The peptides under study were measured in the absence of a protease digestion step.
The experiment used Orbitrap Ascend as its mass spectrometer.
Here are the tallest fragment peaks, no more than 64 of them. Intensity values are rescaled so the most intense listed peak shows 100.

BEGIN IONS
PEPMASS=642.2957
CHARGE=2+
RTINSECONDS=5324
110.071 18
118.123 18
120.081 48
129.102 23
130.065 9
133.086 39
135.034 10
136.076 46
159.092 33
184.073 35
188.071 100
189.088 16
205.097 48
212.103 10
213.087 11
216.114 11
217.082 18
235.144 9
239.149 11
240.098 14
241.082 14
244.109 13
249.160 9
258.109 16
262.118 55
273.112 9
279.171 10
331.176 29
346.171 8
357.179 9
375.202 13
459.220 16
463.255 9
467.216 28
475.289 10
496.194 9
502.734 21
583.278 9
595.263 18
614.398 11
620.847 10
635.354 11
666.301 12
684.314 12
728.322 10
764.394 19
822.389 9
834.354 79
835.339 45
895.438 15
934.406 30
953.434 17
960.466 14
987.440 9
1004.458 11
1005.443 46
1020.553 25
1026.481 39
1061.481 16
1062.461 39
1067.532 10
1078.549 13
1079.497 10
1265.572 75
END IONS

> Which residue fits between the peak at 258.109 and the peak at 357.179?
They sit 99.070 apart, and that matches valine (V) (residue mass 99.068).

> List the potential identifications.
QEVGWHDVAGW
Match probability: 99%

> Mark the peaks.
110.071 (immonium H) | 159.092 (immonium W) | 205.097 (y1) | 240.098 (b2-H2O) | 241.082 (b2-NH3) | 244.109 (y2-H2O) | 258.109 (b2) | 262.118 (y2) | 357.179 (b3) | 467.216 (b8-H2O^2+) | 496.194 (internal GWHD) | 502.734 (b9-H2O^2+) | 666.301 (y6-H2O) | 684.314 (y6) | 834.354 (b7-H2O) | 835.339 (b7-NH3) | 934.406 (b8-NH3) | 1004.458 (b9-H2O) | 1005.443 (b9-NH3) | 1026.481 (y9) | 1061.481 (b10-H2O) | 1062.461 (b10-NH3) | 1079.497 (b10)

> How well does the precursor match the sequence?
Computed m/z 642.2938, giving +2.9 ppm error.

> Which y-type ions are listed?
y1, y2, y6 and y9.

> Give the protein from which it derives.
ATP-dependent 6-phosphofructokinase, liver type (PFKL, P17858), residues 448 to 458.